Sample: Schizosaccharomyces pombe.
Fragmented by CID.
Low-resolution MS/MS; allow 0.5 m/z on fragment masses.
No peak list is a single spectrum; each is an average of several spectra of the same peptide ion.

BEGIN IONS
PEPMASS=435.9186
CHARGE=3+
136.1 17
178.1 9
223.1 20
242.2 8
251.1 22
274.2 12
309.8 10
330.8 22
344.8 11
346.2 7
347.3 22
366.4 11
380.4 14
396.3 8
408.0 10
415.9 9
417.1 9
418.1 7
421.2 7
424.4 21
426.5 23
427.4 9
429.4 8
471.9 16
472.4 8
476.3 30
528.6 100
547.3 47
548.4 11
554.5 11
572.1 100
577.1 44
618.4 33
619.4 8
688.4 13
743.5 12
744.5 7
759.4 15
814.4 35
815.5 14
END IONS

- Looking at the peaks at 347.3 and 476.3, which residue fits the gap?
  Measured gap 129.0 versus residue mass 129.0: a match to glutamate (E).

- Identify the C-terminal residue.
  It is lysine (K).

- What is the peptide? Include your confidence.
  {"YSLKPVAAELSK": "99%"}

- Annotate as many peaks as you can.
  572.1 -> y11++ | 528.6 -> y10++ | 547.3 -> y5+ | 814.4 -> y8+ | 618.4 -> y6+ | 476.3 -> y4+ | 347.3 -> y3+ | 251.1 -> b2+ | 223.1 -> a2+ | 136.1 -> immonium Y | 759.4 -> b7+ | 380.4 -> b7++ | 815.5 -> y8+ isotope | 688.4 -> b6+ | 274.2 -> y5++ | 548.4 -> y5+ isotope | 344.8 -> b6++ | 309.8 -> y6++ | 408.0 -> y8++ | 415.9 -> b8++ | 619.4 -> y6+ isotope | 346.2 -> b3-H2O+

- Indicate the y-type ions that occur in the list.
  y3, y4, y5, y6, y8, y10 and y11.

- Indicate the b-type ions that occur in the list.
  b2, b6, b7 and b8.

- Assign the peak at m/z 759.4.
  That peak, m/z 759.4, is b7+: the first 7 residues (YSLKPVA), charge 1+.